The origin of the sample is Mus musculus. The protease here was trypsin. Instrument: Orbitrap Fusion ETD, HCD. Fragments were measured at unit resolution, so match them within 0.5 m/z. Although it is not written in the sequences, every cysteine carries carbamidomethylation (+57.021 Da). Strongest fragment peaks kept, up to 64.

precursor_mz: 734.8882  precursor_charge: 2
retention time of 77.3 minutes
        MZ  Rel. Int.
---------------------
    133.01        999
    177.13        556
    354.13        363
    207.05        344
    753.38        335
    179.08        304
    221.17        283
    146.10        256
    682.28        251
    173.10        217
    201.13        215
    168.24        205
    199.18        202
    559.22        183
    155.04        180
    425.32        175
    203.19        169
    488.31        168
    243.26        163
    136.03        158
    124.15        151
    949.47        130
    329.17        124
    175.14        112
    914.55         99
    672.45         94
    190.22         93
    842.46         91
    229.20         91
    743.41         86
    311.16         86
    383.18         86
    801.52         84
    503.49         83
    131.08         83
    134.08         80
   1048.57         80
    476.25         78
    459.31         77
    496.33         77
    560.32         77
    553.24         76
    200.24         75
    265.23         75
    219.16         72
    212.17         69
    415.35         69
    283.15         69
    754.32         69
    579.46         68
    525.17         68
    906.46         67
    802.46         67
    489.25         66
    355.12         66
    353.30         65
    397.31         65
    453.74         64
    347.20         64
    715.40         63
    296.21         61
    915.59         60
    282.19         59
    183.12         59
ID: [+43.0058]-YFAQEALTVLSLA
Chance of being right: 90%
Mods: carbamylation on the N-terminus | Matched intensity: 29% | Bond coverage: 7 of 12 | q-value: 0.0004 | From protein: Serine/threonine-protein phosphatase 2A 65 kDa regulatory subunit A alpha isoform (Ppp2r1a, Q76MZ3) | Position in protein: 577-589 | Protein's organism: Mus musculus | Order not shown by the fragments: L7-S11, L12-A13
Peak identities: y2 at 203.19 | b1 at 207.05 | b2 at 354.13 | b3 at 425.32 | b4 at 553.24 | b5 at 682.28 | b6 at 753.38 | b8-18 at 949.47 | b9-18 at 1048.57 | a1 at 179.08 | a3 at 397.31 | a4 at 525.17 | imm. Y at 136.03 | b2 13C at 355.12 | b6 13C at 754.32